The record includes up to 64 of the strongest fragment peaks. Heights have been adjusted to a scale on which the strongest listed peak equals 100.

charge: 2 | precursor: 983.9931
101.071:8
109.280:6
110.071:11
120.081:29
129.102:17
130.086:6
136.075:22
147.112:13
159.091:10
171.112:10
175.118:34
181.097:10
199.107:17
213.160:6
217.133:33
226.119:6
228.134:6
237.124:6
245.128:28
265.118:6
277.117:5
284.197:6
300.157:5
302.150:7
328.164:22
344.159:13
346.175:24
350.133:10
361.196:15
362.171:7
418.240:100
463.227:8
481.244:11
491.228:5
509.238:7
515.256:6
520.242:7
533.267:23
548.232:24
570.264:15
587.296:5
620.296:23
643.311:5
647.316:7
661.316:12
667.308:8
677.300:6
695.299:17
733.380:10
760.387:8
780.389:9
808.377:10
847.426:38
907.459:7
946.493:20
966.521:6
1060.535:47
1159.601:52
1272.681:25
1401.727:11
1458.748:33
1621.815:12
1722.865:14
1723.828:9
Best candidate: FPTYGEIVNVNLSDGSVR
Conf.: 99%
Modified residues: none
Precursor mass error: -4.0 ppm
Intensity explained: 81%
Cleavages seen: 14 of 17
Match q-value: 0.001
Measured neutral mass: 1965.972 Da
Residues the ladder does not order: F1-P2, G15-V17
Peak annotations:
101.071:8 [n/a]
109.280:6 [n/a]
110.071:11 [n/a]
120.081:29 [Imm-F]
129.102:17 [n/a]
130.086:6 [n/a]
136.075:22 [Imm-Y]
147.112:13 [n/a]
159.091:10 [n/a]
171.112:10 [internal-PT-CO]
175.118:34 [y1]
181.097:10 [internal-PT-H2O]
199.107:17 [internal-PT]
213.160:6 [internal-IV]
217.133:33 [a2]
226.119:6 [n/a]
228.134:6 [internal-NL]
237.124:6 [internal-TY-CO]
245.128:28 [b2]
265.118:6 [internal-TY]
277.117:5 [n/a]
284.197:6 [n/a]
300.157:5 [internal-GEI]
302.150:7 [n/a]
328.164:22 [b3-H2O]
344.159:13 [internal-PTY-H2O]
346.175:24 [b3]
350.133:10 [internal-YGE]
361.196:15 [n/a]
362.171:7 [internal-PTY]
418.240:100 [y4]
463.227:8 [n/a]
481.244:11 [a4]
491.228:5 [b4-H2O]
509.238:7 [b4]
515.256:6 [y5-H2O]
520.242:7 [n/a]
533.267:23 [y5]
548.232:24 [internal-PTYGE]
570.264:15 [n/a]
587.296:5 [n/a]
620.296:23 [y6]
643.311:5 [n/a]
647.316:7 [n/a]
661.316:12 [internal-PTYGEI]
667.308:8 [a6]
677.300:6 [n/a]
695.299:17 [b6]
733.380:10 [y7]
760.387:8 [n/a]
780.389:9 [a7]
808.377:10 [b7]
847.426:38 [y8]
907.459:7 [b8]
946.493:20 [y9]
966.521:6 [n/a]
1060.535:47 [y10]
1159.601:52 [y11]
1272.681:25 [y12]
1401.727:11 [y13]
1458.748:33 [y14]
1621.815:12 [y15]
1722.865:14 [y16]
1723.828:9 [n/a]

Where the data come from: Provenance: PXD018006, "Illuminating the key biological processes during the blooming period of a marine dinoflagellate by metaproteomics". Species of origin: Prorocentrum donghaiense. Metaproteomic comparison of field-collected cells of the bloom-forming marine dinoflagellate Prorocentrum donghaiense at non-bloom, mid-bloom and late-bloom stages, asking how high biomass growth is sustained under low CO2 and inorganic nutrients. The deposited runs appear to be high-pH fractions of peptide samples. Sample conditions: material: cells (field phytoplankton); setting: coastal sea, dinoflagellate bloom area; extract: tryptic peptides, high-pH reversed-phase fraction. The proteins underwent trypsin digestion. Spectra were recorded on Q Exactive HF using HCD fragmentation.